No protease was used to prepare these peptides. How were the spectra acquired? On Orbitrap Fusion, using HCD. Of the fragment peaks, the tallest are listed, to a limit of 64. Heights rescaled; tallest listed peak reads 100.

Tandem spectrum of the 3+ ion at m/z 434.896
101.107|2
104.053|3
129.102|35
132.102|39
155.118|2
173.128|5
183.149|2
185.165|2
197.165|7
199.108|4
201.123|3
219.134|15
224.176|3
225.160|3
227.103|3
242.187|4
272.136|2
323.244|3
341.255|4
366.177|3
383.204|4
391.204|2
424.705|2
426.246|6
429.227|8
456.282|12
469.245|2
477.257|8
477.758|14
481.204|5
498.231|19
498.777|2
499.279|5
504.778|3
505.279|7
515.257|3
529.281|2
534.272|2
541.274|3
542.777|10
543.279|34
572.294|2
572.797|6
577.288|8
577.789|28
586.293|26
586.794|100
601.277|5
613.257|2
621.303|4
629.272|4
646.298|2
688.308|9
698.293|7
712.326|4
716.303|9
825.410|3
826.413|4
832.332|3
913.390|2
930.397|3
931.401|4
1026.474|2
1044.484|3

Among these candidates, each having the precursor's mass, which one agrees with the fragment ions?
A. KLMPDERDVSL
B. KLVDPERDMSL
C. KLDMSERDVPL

Option B, KLVDPERDMSL.

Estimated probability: 99%
Explained peaks: 132.102 = y1+ | 219.134 = y2+ | 621.303 = y5+ | 242.187 = b2+ | 341.255 = b3+ | 456.282 = b4+ | 477.257 = b8++ | 542.777 = b9++ | 586.293 = b10++ | 201.123 = y2-H2O+ | 224.176 = b2-H2O+ | 225.160 = b2-NH3+ | 323.244 = b3-H2O+ | 577.288 = b10-H2O++ | 101.107 = a1+ | 383.204 = int PER | 498.231 = int DPER | 629.272 = int PERDM | 716.303 = int PERDMS | 104.053 = Imm-M